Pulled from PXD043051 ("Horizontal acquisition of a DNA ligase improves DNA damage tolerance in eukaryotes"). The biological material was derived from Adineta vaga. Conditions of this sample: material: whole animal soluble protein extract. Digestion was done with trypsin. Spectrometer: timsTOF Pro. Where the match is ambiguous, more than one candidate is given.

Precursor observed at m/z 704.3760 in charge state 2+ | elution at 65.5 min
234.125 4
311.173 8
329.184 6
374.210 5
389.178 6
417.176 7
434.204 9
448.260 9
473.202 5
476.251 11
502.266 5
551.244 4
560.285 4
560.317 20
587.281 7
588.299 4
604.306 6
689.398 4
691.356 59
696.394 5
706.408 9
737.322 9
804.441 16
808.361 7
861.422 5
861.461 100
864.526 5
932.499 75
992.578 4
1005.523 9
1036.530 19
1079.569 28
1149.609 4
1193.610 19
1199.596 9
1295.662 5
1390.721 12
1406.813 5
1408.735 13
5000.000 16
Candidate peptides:
* LTNFAGIMSQGLR (0.99)
Error: +2.4 ppm
Explained intensity: 66%
Bonds covered: 7 of 12
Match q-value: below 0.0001
Residues whose order the peaks leave open: L1-T2, S9-R13
What each peak is: 861.46 y8; 932.50 y9; 691.36 y6; 1079.57 y10; 560.32 y5; 1193.61 y11; 804.44 y7; 476.25 b4; 434.20 internal TNFA; 311.17 b3-H2O; 587.28 b6-NH3; 604.31 b6; 329.18 b3; 588.30 y11-H2O 2+